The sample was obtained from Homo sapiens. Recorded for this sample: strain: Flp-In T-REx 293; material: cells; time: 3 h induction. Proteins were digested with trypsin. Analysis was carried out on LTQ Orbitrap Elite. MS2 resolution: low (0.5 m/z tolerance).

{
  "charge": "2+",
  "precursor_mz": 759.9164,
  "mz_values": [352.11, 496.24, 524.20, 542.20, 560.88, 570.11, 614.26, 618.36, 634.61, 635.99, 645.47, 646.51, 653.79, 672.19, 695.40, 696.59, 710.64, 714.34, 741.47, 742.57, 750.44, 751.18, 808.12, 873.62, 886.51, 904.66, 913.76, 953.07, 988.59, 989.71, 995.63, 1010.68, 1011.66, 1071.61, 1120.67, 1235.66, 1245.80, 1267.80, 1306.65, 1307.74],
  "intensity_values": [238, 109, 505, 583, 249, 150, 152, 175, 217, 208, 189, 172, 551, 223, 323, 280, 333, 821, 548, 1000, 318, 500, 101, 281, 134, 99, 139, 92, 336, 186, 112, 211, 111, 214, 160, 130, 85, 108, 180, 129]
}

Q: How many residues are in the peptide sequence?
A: The peptide has 14 residues.

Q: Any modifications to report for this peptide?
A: Yes, this peptide has a SILAC label on K5 and a SILAC label on K14.

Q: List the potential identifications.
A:
  IVADK(+4.03)DYSVTANSK(+4.03) [confident, 99%]

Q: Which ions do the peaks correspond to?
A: {"352.11": "y3", "524.20": "y5", "560.88": "y10^2", "618.36": "a6 or y11^2", "653.79": "y12^2", "710.64": "y7", "751.18": "p-18^2", "873.62": "y8", "988.59": "y9", "989.71": "y9 iso1", "995.63": "b9", "1120.67": "y10", "1235.66": "y11", "1306.65": "y12", "1307.74": "y12 iso1"}

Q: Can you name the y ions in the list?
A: y3, y5, y7, y8, y9, y10, y11 and y12.

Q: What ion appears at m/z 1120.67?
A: The ion y10 accounts for m/z 1120.67: the last 10 residues (KDYSVTANSK), charge 1+.